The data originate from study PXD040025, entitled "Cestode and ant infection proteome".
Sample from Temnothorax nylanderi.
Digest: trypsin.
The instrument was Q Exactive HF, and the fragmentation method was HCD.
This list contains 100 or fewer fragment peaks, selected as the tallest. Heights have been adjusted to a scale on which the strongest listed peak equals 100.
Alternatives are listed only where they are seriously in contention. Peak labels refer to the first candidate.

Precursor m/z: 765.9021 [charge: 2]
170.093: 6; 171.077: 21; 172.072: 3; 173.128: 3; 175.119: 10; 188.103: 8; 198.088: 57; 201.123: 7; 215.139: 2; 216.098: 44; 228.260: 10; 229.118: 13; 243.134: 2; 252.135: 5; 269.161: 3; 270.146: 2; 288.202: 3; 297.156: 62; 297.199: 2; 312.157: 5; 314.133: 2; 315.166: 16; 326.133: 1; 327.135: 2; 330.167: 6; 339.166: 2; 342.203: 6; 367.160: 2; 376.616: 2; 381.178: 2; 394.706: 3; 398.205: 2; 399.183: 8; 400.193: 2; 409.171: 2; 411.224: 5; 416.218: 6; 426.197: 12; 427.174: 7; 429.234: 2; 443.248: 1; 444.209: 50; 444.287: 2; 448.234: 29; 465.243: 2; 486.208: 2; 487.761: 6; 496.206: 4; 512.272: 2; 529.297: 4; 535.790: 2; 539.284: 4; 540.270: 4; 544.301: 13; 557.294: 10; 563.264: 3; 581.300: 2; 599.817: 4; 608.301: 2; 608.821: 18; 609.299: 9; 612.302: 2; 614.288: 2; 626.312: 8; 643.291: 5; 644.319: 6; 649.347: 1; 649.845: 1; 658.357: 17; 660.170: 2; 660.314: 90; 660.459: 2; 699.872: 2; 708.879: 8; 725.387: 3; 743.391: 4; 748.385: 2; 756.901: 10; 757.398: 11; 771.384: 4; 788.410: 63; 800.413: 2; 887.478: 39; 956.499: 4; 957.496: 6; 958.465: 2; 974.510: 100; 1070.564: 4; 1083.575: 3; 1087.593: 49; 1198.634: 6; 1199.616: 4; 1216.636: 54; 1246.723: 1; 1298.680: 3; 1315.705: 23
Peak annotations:
- 175.119: y1 +R
- 288.202: y2 +I
- 448.234: y3 +C(cam)
- 563.264: y4 +D
- 660.314: y5 +P
- 788.410: y6 +K
- 394.706: y6(2+)
- 887.478: y7 +V
- 974.510: y8 +S
- 487.761: y8(2+)
- 1087.593: y9 +L
- 544.301: y9(2+)
- 1216.636: y10 +E
- 608.821: y10(2+)
- 1315.705: y11 +V
- 658.357: y11(2+)
- 708.879: y12(2+) +T
- 216.098: b2 +(cam)-GT
- 315.166: b3 +V
- 444.209: b4 +E
- 557.294: b5 +L
- 644.319: b6 +S
- 743.391: b7 +V
- 1083.575: b10 +KPD
- 643.291: y5-NH3
- 771.384: y6-NH3
- 956.499: y8-H2O
- 1070.564: y9-NH3
- 535.790: y9-NH3(2+)
- 1198.634: y10-H2O
- 1199.616: y10-NH3
- 599.817: y10-H2O(2+)
- 1298.680: y11-NH3
- 649.347: y11-H2O(2+)
- 649.845: y11-NH3(2+)
- 699.872: y12-H2O(2+)
- 198.088: b2-H2O
- 297.156: b3-H2O
- 426.197: b4-H2O
- 539.284: b5-H2O
- 626.312: b6-H2O
- 725.387: b7-H2O
- 188.103: a2
- 416.218: a4
- 529.297: a5
- 756.901: parent-H2O(2+)
- 173.128: internal TV-CO
- 201.123: internal TV
- 215.139: internal EL-CO
- 229.118: internal VE
- 243.134: internal EL
- 312.157: internal TVE-H2O
- 330.167: internal TVE
- 342.203: internal VEL
- 429.234: internal VELS
- 443.248: internal TVEL
- 757.398: parent-H2O(2+) M+1
Peptide call: (cam)-GTVELSVKPDC(cam)IR
Assignment confidence: likely, 70%
Observed mass: 1529.790 Da